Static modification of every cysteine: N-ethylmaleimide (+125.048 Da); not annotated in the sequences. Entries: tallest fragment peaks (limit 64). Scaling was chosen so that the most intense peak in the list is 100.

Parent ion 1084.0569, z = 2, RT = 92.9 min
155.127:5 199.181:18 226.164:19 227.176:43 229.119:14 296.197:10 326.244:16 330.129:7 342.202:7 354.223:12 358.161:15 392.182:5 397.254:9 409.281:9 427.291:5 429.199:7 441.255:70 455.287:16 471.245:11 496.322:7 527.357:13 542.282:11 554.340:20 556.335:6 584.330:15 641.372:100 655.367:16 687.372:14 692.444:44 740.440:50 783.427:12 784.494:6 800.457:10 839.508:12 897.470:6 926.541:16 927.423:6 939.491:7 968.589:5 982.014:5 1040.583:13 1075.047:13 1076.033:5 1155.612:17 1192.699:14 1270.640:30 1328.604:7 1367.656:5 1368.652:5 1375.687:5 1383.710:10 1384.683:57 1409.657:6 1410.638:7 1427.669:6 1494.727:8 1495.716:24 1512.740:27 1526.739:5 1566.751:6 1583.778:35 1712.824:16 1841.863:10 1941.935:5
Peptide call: LIVEEAQNDDNSVVSLSQAK[+8.0142]
Certainty: almost certain
Mods: a heavy SILAC label on K20 | Elemental formula: C84[13C]6H151N23[15N]2O36 | Theoretical neutral mass: 2166.0896 Da | Precursor mass error: +4.5 ppm | Backbone bonds with an ion: 18 of 19 | Observed mass: 2166.099 Da | Order taken from the database: none
Peak identities:
* 155.127 = y1
* 199.181 = a2
* 226.164 = y2
* 227.176 = b2
* 229.119 = int VE
* 326.244 = b3
* 330.129 = int EEA
* 342.202 = int IVE
* 354.223 = y3
* 358.161 = int VEE
* 427.291 = a4
* 429.199 = int VEEA
* 441.255 = y4
* 455.287 = b4
* 471.245 = int IVEE
* 554.340 = y5
* 556.335 = a5
* 584.330 = b5
* 641.372 = y6
* 655.367 = b6
* 740.440 = y7
* 783.427 = b7
* 839.508 = y8
* 897.470 = b8
* 926.541 = y9
* 1040.583 = y10
* 1075.047 = parent-H2O^2
* 1155.612 = y11
* 1270.640 = y12
* 1328.604 = b12
* 1367.656 = y13-NH3
* 1368.652 = y13-NH3 13C
* 1384.683 = y13
* 1409.657 = b13-H2O
* 1410.638 = b13-NH3
* 1427.669 = b13
* 1494.727 = y14-H2O
* 1495.716 = y14-NH3
* 1512.740 = y14
* 1526.739 = b14
* 1566.751 = y15-NH3
* 1583.778 = y15
* 1712.824 = y16
* 1841.863 = y17
* 1941.935 = b18

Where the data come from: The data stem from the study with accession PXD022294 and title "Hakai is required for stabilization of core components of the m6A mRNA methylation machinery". Sample from Drosophila melanogaster. Experimental condition: strain: S2R+; material: cells; silac mix: Hakai knockdown (heavy) vs lacZ control knockdown (light), forward. Proteolytic enzyme: trypsin. The peptide ions were fragmented by HCD; the mass spectrometer was Q Exactive Plus.